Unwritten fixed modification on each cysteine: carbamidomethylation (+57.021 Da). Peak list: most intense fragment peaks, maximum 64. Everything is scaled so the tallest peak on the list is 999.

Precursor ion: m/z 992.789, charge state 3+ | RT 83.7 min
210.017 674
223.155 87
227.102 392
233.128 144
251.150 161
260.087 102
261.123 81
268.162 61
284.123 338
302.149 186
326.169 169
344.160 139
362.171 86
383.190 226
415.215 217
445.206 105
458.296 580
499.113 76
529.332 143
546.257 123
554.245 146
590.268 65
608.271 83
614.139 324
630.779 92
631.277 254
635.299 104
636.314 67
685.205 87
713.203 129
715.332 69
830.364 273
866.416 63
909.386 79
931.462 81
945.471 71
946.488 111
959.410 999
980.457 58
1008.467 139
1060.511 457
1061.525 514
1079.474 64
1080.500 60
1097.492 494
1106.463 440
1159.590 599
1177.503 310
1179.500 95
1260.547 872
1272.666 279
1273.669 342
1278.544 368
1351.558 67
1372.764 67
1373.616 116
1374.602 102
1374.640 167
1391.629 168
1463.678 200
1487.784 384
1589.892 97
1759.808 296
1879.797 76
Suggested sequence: HIATYEDEFATLAGDSSAPYTTYGPEVA (prob. 90%)
Elemental formula: C133H190N30O48; Monoisotopic mass: 2975.3349 Da; Intensity explained: 41%; Bond coverage: 11 of 27; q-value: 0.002; Species: Sordaria macrospora; Termini: one end was not made by the enzyme
Peak annotations:
415.215 → y4
635.299 → y6
1097.492 → y10
251.150 → b2
715.332 → b6
830.364 → b7
959.410 → b8
1106.463 → b9
1177.503 → b10
1278.544 → b11
1391.629 → b12
1879.797 → b18
1079.474 → y10-H2O
1260.547 → b11-H2O
630.779 → b11-H2O^2
1373.616 → b12-H2O
223.155 → a2
260.087 → internal GDS
284.123 → internal GPE
326.169 → internal PEV
383.190 → internal GPEV

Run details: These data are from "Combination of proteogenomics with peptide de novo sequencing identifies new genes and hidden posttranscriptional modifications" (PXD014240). The sample analysed here came from Sordaria macrospora. Experimental condition: strain: R19027 (wild type); genotype: wild type; genome: PRJNA391581; material: mycelium; time: 7 days; medium: BMM liquid medium; method: trypsin digestion, pH 8. enzyme=trypsin.